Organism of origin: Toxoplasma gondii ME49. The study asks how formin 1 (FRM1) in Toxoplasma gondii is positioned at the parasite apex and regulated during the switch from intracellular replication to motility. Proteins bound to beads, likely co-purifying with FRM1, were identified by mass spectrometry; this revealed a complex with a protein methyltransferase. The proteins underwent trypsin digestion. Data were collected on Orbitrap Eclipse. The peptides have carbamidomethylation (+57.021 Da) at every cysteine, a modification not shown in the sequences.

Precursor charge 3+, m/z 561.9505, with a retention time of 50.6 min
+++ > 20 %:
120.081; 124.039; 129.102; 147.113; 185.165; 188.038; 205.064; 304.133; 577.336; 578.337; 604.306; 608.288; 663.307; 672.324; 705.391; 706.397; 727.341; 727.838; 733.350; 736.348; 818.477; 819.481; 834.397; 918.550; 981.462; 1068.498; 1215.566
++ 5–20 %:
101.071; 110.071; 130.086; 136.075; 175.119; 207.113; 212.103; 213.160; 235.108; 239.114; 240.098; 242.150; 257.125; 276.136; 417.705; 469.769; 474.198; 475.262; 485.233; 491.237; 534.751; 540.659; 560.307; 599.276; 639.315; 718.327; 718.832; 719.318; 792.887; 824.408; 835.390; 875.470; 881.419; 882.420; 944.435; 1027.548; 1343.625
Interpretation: VLQQFSFTEEGRDK [almost certain]
Mods: none; Precursor error: +1.9 ppm; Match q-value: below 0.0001; Observed mass: 1682.830 Da; Order not shown by the fragments: G11-D13
Peaks accounted for: 147.113 [y1], 475.262 [y4], 604.306 [y5], 733.350 [y6], 834.397 [y7], 417.705 [y7 2+], 981.462 [y8], 491.237 [y8 2+], 1068.498 [y9], 534.751 [y9 2+], 1215.566 [y10], 608.288 [y10 2+], 1343.625 [y11], 736.348 [y12 2+], 792.887 [y13 2+], 213.160 [b2], 129.102 [y1-H2O], 130.086 [y1-NH3], 599.276 [y10-H2O 2+], 663.307 [y11-H2O 2+], 727.341 [y12-H2O 2+], 727.838 [y12-NH3 2+], 185.165 [a2], 207.113 [internal FS-CO], 235.108 [internal FS], 242.150 [internal LQ], 257.125 [internal QQ], 276.136 [internal QF], 101.071 [Q immonium], 120.081 [F immonium]
Likely also present: GM(+15.99)VLGAPGYLK (2+, m/z 561.31): 205.064 [b2], 304.133 [b3], 577.336 [y5], 705.391 [y7], 818.477 [y8]